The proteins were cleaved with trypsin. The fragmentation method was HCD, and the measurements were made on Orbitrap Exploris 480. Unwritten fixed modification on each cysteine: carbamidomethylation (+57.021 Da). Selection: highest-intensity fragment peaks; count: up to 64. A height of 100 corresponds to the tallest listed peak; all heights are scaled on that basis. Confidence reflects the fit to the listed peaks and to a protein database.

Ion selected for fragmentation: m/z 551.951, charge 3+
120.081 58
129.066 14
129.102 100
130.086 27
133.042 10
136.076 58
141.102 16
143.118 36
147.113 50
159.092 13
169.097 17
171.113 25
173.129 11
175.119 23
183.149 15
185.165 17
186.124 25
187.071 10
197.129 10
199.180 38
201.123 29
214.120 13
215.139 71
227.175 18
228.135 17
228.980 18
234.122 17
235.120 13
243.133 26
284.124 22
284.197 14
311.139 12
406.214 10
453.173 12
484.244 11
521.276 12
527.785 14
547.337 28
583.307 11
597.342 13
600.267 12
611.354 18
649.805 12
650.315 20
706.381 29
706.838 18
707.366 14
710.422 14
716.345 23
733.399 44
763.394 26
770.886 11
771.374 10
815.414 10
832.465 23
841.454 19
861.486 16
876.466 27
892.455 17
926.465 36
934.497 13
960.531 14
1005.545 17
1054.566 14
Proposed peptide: LEEDIKYLESMGVK
Conf.: very strong, 99%
PTMs: none
Molecular formula: C73H120N16O25S
Bonds covered: 8 of 13
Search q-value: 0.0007
Annotated peaks:
m/z 147.113: y(1)
m/z 521.276: y(5)
m/z 650.315: y(6)
m/z 763.394: y(7)
m/z 926.465: y(8)
m/z 1054.566: y(9)
m/z 527.785: y(9)++
m/z 770.886: y(13)++
m/z 243.133: b(2)
m/z 129.102: y(1)-H2O
m/z 130.086: y(1)-NH3
m/z 215.139: a(2)
m/z 136.076: imm(Y)